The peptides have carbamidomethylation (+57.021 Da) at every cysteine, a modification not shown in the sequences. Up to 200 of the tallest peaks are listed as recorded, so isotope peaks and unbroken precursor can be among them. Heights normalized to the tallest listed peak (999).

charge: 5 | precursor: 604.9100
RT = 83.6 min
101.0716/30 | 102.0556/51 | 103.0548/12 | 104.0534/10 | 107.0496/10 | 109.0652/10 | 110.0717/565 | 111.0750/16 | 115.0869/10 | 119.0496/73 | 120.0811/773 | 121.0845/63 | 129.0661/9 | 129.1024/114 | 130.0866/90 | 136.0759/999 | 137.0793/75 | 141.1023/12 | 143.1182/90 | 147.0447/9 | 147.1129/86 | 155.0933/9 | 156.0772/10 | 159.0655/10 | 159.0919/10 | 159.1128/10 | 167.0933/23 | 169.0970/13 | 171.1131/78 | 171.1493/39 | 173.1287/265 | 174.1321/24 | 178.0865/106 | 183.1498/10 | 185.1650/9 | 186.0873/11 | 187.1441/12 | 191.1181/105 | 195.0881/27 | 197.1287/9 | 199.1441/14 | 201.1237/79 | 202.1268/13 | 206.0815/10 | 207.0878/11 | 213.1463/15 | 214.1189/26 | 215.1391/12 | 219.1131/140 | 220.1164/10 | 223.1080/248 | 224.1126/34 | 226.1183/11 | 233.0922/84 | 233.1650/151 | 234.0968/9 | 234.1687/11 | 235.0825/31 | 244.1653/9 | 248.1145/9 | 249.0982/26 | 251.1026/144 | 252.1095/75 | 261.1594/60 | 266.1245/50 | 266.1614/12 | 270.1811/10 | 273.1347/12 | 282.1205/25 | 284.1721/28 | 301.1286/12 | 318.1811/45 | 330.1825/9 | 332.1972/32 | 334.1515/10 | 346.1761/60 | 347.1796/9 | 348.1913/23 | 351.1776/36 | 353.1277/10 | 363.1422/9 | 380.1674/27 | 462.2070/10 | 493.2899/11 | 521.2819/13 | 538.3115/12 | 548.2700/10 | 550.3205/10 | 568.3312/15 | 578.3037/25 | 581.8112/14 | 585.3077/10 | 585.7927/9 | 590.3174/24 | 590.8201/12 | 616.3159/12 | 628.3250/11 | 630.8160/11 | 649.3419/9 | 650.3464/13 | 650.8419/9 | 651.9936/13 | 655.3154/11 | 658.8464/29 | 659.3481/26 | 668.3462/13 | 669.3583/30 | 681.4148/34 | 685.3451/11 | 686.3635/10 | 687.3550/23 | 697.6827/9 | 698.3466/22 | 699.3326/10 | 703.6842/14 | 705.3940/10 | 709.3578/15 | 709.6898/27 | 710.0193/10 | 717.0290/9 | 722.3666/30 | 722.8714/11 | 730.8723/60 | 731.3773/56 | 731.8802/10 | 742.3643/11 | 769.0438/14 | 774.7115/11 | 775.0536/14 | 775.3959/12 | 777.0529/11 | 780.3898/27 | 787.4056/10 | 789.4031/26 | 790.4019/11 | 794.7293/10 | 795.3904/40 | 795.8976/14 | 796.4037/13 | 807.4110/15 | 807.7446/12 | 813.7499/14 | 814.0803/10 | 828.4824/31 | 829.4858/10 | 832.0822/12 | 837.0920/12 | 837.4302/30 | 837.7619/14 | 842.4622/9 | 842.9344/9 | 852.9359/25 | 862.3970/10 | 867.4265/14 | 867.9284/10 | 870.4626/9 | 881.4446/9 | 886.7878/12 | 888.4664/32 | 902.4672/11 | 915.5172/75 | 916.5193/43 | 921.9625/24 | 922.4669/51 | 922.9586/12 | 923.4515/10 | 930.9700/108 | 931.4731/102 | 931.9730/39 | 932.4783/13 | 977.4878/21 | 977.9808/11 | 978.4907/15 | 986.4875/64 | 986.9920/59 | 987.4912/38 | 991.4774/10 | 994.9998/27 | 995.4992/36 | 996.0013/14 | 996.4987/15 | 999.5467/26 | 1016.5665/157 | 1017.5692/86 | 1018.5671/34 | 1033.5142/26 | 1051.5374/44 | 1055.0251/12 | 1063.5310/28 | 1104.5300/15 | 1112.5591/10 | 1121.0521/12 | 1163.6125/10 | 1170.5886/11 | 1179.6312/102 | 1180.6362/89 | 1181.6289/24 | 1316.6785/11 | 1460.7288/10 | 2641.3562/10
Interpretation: YSLFAVVNHQGTLESGHYTSFIRQHK with an M+1 precursor
Match probability: 90%
Alternative assignments: n/a
Modifications: none
Molecular formula: C137H203N39O39
Monoisotopic mass: 3018.5100 Da
Precursor neutral mass: 3019.514 Da (M+1 peak)
Explained peaks:
ion	m/z
y1	147.1129
y2	284.1721
y4	568.3312
y5	681.4148
y6	828.4824
y7	915.5172
y8	1016.5665
y9	1179.6312
y9++	590.3174
y10	1316.6785
y10++	658.8464
y11++	687.3550
y12	1460.7288
y12++	730.8723
y13++	795.3904
y15++	902.4672
y16++	930.9700
y17++	994.9998
y18++	1063.5310
y18+++	709.3578
y22+++	837.0920
b2	251.1026
b14++	780.3898
y1-H2O	129.1024
y1-NH3	130.0866
y2-H2O	266.1614
y4-H2O	550.3205
y12-NH3++	722.3666
y14-H2O++	842.9344
y16-H2O++	921.9625
y17-NH3++	986.4875
y18-NH3++	1055.0251
b2-H2O	233.0922
b3-H2O	346.1761
a2	223.1080
int. AV-CO	143.1182
int. GH-CO	167.0933
int. AV	171.1131
int. VV-CO	171.1493
int. SL-CO	173.1287
int. QG	186.0873
int. TL-CO	187.1441
int. FA-CO	191.1181
int. GH	195.0881
int. TL-H2O	197.1287
int. VV	199.1441
int. SL	201.1237
int. VN	214.1189
int. TL	215.1391
int. FA	219.1131
int. NH-CO	224.1126
int. LF-CO	233.1650
int. NH	252.1095
int. LF	261.1594
int. HQ	266.1245
int. AVV	270.1811
int. HY-CO	273.1347
int. SGH	282.1205
int. HY	301.1286
int. FAV	318.1811
int. SLF-H2O	330.1825
int. LFA	332.1972
int. SLF	348.1913
int. VNH	351.1776
int. NHQ	380.1674
imm Q	101.0716
imm E	102.0556
imm H	110.0717
imm F	120.0811
imm Y	136.0759
imm H iso1	111.0750
imm F iso1	121.0845
imm Y iso1	137.0793
int. SL-CO iso1	174.1321
int. SL iso1	202.1268
int. FA iso1	220.1164
b2-H2O iso1	234.0968
int. LF-CO iso1	234.1687
b3-H2O iso1	347.1796
y9++ iso1	590.8201
y10++ iso1	659.3481
y18+++ iso1	709.6898
y18+++ iso2	710.0193
y12-NH3++ iso1	722.8714
y12++ iso1	731.3773
y12++ iso2	731.8802
y13++ iso1	795.8976
y13++ iso2	796.4037
y6 iso1	829.4858
y22+++ iso1	837.4302
y22+++ iso2	837.7619
y7 iso1	916.5193
y16-H2O++ iso1	922.4669
y16++ iso1	931.4731
y16++ iso2	931.9730
y16++ iso3	932.4783
y17-NH3++ iso1	986.9920
y17-NH3++ iso2	987.4912
y17++ iso1	995.4992
y17++ iso2	996.0013
y17++ iso3	996.4987
y8 iso1	1017.5692
y8 iso2	1018.5671
y9 iso1	1180.6362

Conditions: This one is from Homo sapiens. The sample: material: cells; method: Q Exactive LC-MS/MS. Fragmentation by HCD.